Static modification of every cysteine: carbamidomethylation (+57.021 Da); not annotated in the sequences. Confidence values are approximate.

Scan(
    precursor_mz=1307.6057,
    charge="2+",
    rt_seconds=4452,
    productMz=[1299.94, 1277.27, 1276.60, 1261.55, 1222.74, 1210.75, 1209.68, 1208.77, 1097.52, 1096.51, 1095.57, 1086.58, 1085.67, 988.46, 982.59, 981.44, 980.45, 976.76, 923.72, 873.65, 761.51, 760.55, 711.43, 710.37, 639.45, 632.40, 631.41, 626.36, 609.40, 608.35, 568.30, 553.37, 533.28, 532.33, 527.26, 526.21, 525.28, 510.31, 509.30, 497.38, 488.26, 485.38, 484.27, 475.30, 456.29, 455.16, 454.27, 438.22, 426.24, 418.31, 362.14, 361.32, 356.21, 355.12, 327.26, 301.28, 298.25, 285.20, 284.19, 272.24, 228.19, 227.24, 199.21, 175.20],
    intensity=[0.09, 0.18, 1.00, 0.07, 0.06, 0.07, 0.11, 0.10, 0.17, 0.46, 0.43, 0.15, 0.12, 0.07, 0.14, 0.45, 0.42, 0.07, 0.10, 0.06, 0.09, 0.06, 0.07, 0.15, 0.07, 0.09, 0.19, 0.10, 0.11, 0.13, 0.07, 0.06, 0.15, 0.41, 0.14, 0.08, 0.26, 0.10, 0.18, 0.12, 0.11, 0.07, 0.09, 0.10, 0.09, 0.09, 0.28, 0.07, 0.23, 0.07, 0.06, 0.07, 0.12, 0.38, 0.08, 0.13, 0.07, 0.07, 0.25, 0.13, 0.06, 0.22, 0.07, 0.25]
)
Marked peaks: y1 = 175.20; y3 = 361.32; y4 = 418.31; y5 = 475.30; y6 = 532.33; y7 = 631.41; y8 = 760.55; y10 = 980.45; y11 = 1095.57; y12 = 1208.77; b5 = 456.29; b6 = 527.26; b7 = 626.36; b5-H2O = 438.22; b6-H2O = 509.30; b7-H2O = 608.35; y6 M+1 = 533.28; y7 M+1 = 632.40
Peptide call: TAPEGAVANAYDM(ox)VIN(deam)GYEVGGGSVR (weak)

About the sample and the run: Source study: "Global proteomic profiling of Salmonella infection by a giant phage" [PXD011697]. Experimental condition: organism: Salmonella enterica serovar Typhimurium; material: cells; medium: M9CA medium with glucose. Digested with trypsin. Run on Orbitrap Fusion Lumos. Expect fragment mass errors of up to 0.5 m/z.